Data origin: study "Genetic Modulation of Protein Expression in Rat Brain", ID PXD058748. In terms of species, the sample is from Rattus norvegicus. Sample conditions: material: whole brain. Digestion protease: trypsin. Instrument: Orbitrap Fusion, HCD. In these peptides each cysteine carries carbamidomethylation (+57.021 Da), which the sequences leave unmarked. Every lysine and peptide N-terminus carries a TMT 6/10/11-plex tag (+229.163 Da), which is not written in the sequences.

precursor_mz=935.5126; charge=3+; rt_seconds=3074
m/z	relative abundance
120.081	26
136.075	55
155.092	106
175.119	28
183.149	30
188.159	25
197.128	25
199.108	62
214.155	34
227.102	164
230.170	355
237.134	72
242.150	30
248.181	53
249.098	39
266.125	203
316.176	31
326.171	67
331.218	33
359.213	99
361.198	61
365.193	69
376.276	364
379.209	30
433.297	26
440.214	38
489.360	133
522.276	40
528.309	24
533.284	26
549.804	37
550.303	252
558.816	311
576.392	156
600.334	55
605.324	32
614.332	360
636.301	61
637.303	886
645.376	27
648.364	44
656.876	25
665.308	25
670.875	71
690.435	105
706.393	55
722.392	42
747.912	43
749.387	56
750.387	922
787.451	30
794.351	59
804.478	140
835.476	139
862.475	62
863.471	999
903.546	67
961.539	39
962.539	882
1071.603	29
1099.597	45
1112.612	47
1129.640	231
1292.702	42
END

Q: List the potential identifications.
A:
- EYDLIVHQLATYPEVNNSIK [0.99]

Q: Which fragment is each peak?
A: y1 (376.276), y2 (489.360), y3 (576.392), y4 (690.435), y5 (804.478), y6 (903.546), y8 (1129.640), y9 (1292.702), b1 (359.213), b2 (522.276), b3 (637.303), b4 (750.387), b5 (863.471), b6 (962.539), b7 (1099.597), b7^2 (550.303), b8^2 (614.332), b9^2 (670.875), b10^2 (706.393), y5-NH3 (787.451), y8-NH3 (1112.612), b8-H2O^2 (605.324), b11-H2O^2 (747.912), a1 (331.218), a4 (722.392), a5 (835.476), a7 (1071.603), int(PE-CO) (199.108), int(QL-CO) (214.155), int(PE) (227.102), int(VH) (237.134), int(QL) (242.150), int(HQ) (266.125), int(PEV) (326.171), int(VHQ) (365.193), int(HQL) (379.209), int(PEVN) (440.214), imm Y (136.075), cleaved tag (230.170)

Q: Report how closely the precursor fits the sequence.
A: Theory gives m/z 935.5127; the error is then -0.1 ppm.

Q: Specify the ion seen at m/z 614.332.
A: The peak at m/z 614.332 is assigned to b8^2, which represents the first 8 residues (EYDLIVHQ), charge 2+.